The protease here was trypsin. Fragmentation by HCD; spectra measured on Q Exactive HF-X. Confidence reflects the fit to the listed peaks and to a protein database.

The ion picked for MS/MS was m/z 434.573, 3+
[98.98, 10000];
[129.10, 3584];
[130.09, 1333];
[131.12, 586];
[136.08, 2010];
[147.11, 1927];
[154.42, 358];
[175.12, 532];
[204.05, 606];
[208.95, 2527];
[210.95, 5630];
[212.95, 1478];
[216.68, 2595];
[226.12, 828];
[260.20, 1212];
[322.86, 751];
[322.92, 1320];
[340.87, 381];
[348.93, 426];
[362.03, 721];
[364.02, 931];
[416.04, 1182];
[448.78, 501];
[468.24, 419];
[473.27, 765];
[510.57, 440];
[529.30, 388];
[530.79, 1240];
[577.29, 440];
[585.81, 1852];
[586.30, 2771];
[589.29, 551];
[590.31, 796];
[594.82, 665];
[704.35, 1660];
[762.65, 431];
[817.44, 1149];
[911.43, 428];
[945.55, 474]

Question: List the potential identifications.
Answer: IQDKLNSNELK (prob. 99%)

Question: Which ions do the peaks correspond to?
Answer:
ion	m/z
y1-18	129.10
y10-17^2+	586.30
y1	147.11
y10-18^2+	585.81
y6	704.35
y1-17	130.09
y9^2+	530.79
y2	260.20
y7	817.44
y5	590.31
y8^2+	473.27
y10^2+	594.82
y8	945.55
b4-17	468.24

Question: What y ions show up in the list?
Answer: y1, y2, y5, y6, y7, y8, y9 and y10.

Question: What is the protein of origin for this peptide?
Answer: Calcineurin-binding protein cabin-1 (Cabin1, G3X8Q1), residues 1103 to 1113.

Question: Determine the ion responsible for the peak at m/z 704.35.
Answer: The ion observed at m/z 704.35 is y6. It represents the last 6 residues (NSNELK), charge 1+.